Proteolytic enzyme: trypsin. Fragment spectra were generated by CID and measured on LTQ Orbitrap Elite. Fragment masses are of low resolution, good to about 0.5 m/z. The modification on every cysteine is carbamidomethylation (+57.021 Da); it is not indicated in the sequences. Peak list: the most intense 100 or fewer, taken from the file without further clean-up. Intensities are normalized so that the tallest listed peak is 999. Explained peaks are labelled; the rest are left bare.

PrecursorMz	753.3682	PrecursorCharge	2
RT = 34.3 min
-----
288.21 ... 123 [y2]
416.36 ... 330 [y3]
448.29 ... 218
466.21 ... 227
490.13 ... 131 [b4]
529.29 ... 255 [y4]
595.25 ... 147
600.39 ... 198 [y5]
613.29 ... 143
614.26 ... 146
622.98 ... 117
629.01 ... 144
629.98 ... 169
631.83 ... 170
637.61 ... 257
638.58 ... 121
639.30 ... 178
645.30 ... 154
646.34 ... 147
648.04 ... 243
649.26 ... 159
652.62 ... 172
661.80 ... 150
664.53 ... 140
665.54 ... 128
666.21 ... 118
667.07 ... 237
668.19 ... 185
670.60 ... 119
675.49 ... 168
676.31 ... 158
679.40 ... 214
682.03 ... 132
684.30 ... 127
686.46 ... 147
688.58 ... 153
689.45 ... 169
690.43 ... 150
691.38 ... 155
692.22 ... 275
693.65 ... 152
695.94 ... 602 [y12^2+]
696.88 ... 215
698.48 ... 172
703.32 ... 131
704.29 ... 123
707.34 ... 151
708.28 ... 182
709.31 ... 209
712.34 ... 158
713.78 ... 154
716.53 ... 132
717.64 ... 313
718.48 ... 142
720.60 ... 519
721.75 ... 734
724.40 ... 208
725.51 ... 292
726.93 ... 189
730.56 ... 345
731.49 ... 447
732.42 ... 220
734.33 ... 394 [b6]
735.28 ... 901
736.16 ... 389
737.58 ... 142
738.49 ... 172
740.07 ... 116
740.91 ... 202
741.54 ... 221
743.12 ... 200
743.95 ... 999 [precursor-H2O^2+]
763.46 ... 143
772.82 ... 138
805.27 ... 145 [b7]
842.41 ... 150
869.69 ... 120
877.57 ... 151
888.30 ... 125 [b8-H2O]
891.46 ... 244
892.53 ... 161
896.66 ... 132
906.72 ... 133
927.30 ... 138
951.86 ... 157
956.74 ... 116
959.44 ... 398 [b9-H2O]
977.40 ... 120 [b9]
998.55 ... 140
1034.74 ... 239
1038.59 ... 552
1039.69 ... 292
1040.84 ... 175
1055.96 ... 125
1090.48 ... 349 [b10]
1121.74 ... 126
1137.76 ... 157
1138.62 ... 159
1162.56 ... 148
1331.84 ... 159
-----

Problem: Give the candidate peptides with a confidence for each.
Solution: [Formyl]-SQVM[Oxidation]DEATALQLR [probable]

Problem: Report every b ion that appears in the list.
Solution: b4, b6, b7, b9 and b10.

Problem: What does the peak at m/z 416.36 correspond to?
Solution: The peak at m/z 416.36 belongs to y3, i.e. the last 3 residues (QLR), charge 1+.

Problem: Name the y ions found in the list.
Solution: y2, y3, y4, y5 and y12.

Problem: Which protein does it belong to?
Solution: Plectin (PLEC, Q15149), residues 4037 to 4049.